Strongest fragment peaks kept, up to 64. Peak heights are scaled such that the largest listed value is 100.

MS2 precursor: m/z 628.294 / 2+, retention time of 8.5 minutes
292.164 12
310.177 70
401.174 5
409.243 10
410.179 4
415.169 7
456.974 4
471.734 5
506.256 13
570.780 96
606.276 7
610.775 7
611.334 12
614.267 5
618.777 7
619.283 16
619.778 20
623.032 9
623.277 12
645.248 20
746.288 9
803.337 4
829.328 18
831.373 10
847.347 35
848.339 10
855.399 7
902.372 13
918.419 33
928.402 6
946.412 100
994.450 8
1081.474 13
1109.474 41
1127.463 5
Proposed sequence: DEREDTTVYK - confident
Modified residues: none
Formula: C52H82N14O22
Theoretical neutral mass: 1254.5728 Da
Share of listed intensity explained: 83%
Bonds covered: 8 of 9
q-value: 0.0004
Protein: Antibiotic synthesis protein MbtH (BHS09_15075, A0A4Y6DGP1)
Neutral mass: 1254.573 Da
Specificity: one end was not made by the enzyme
Order not fixed by the main ion series: E4-D5
What each peak is: y2-H2O 292.16 | y2 310.18 | b3 401.17 | y3 409.24 | b7-H2O²⁺ 415.17 | y8²⁺ 506.26 | y9²⁺ 570.78 | y5 611.33 | parent-H2O²⁺ 619.28 | parent-NH3²⁺ 619.78 | b5 645.25 | b6 746.29 | b7-H2O 829.33 | b7 847.35 | y7 855.40 | a8 918.42 | b8-H2O 928.40 | b8 946.41 | a9 1081.47 | b9 1109.47

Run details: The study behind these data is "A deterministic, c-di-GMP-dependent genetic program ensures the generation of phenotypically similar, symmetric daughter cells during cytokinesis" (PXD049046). Organism(s): Myxococcus xanthus. Sample conditions: material: cells; treatment: biotin 100 µM and cephalexin 35 µg/ml; time: 4 h; medium: 1% CTT liquid medium; extract: streptavidin enrichment of biotinylated proteins, on-bead tryptic digest. Proteins were cut into peptides with trypsin. The instrument in this experiment was Orbitrap Exploris 480; ions were fragmented by HCD.